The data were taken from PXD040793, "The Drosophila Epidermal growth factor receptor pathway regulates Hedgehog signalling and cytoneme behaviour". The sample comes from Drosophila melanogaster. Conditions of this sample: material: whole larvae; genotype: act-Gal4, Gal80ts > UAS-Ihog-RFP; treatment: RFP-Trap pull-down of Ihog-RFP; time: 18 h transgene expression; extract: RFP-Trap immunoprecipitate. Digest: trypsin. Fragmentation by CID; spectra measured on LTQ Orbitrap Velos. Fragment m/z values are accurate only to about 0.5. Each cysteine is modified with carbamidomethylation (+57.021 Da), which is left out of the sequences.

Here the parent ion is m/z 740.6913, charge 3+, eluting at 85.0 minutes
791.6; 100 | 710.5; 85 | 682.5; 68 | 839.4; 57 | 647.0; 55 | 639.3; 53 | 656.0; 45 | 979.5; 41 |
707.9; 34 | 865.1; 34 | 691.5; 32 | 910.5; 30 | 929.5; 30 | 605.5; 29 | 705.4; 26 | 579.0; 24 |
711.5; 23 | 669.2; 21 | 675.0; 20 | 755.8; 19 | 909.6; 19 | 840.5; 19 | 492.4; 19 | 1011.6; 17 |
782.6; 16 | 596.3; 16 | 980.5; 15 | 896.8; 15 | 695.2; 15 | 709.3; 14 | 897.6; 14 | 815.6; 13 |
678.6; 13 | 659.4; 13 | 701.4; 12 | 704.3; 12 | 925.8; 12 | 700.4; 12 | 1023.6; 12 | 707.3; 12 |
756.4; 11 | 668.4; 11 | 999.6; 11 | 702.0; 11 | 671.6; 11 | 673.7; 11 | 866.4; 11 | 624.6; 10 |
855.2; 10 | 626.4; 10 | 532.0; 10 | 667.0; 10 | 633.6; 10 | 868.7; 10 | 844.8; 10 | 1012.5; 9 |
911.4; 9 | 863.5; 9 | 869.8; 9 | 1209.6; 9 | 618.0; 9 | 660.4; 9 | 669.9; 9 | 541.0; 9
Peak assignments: 492.4 (y4); 639.3 (y5 +F); 710.5 (y6 +A); 839.4 (y7 +E); 910.5 (y8 +A); 1011.6 (y9 +T); 866.4 (b7); 979.5 (b8 +I); 541.0 (b9++ +T); 1209.6 (b10 +E); 605.5 (b10++); 656.0 (b11++ +T); 691.5 (b12++ +A); 791.6 (b14++ +EA); 865.1 (b15++ +F); 929.5 (b16++ +E); 1023.6 (b18++ +TS); 647.0 (b11-H2O++); 711.5 (y6 13C); 840.5 (y7 13C); 911.4 (y8 13C); 980.5 (b8 13C); 1012.5 (y9 13C)
Candidate peptides: {"LVTHHYDITETAEAFETSR": "almost certain"}
Formula: C97H146N26O34
Monoisotopic mass: 2219.0495 Da
Error: +1.2 ppm
Matched intensity: 55%
Cleavages seen: 11 of 18
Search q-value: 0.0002
From protein: Sorbitol dehydrogenase (Sord2, O96299)
Residues: 318-336
Taxon: Drosophila melanogaster
Observed mass: 2219.052 Da
Stretches of unproven order: L1-D7, T17-S18